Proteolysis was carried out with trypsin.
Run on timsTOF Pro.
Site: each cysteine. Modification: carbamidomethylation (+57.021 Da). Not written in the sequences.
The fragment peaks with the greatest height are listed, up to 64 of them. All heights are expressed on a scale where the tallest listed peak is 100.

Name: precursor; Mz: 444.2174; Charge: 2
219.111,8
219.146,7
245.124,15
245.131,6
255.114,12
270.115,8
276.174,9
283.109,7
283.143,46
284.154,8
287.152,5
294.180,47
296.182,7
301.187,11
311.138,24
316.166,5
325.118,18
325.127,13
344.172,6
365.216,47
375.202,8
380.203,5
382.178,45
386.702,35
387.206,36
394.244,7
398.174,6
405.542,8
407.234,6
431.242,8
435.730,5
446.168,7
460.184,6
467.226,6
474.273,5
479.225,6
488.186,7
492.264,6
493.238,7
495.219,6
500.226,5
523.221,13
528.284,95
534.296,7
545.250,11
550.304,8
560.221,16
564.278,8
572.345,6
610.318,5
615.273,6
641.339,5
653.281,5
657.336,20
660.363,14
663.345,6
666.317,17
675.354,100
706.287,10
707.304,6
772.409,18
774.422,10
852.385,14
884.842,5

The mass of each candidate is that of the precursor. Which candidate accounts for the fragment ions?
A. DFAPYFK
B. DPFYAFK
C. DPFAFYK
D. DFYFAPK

Option: B; peptide: DPFYAFK. Looking at matched b and y ions, we get 3 for A, 7 for B, 4 for C and 2 for D.

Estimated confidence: very high, 99%
Peak assignments: 276.174 (y2-H2O); 294.180 (y2); 365.216 (y3); 382.178 (internal FYA); 386.702 (y6 2+); 523.221 (b4); 528.284 (y4); 675.354 (y5); 772.409 (y6)